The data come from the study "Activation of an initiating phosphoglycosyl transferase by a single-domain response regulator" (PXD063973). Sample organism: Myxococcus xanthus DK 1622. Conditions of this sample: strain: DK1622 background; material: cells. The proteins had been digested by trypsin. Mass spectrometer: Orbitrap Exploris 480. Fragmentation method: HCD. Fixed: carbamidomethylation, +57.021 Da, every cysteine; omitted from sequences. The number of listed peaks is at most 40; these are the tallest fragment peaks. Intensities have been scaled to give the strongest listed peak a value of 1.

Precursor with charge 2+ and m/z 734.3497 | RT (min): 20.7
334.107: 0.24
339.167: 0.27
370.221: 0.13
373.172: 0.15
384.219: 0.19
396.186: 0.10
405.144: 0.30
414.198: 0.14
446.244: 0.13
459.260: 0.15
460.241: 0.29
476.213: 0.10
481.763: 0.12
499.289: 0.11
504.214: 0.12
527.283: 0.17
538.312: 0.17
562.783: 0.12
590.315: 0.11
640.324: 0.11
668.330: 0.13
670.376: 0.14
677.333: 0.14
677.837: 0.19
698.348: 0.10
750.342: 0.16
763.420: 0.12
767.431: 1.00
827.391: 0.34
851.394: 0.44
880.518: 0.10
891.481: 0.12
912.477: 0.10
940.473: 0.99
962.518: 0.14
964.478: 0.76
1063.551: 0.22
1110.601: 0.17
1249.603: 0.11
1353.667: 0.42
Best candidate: MSDAVLTCGGTLDK
Reliability: 0.90
Modified residues: only the fixed ones
Elemental formula: C59H102N16O23S2
Mass error: +7.0 ppm
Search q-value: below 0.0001
Protein: Response regulator/adenylate cyclase (MXAN_7396, Q1CVS0)
Residues: 343-356
Organism: Myxococcus xanthus
Precursor neutral mass: 1466.685 Da
Stretches of unproven order: M1-S2, G9-K14
Matched peaks: 334.107 = b3, 373.172 = internal SDAV, 405.144 = b4, 504.214 = b5, 590.315 = y6, 750.342 = y7, 851.394 = y8, 964.478 = y9, 1063.551 = y10, 1249.603 = y12
Probably co-isolated: VNRPAPQQAQTELPPLPESK, charge 3, m/z 734.06; its peaks: 370.221 = b3, 460.241 = y4, 538.312 = b5, 670.376 = y6, 763.420 = b7, 767.431 = y7, 880.518 = y8, 891.481 = b8, 962.518 = b9, 1110.601 = y10